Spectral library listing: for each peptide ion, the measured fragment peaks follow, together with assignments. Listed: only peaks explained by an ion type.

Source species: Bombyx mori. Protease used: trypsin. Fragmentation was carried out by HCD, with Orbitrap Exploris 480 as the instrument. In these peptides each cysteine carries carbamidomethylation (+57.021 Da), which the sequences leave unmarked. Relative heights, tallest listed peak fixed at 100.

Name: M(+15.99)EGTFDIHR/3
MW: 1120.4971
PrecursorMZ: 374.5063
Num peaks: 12
120.081 75 Imm-F
156.593 20 y2(2+)
158.093 15 y1-NH3
175.119 100 y1
213.087 11 b2-CH4SO
213.135 23 y3(2+)
251.151 12 internal IH
312.178 49 y2
344.183 12 y5(2+)
425.263 23 y3
540.290 29 y4
687.359 14 y5
Probability correct: 99%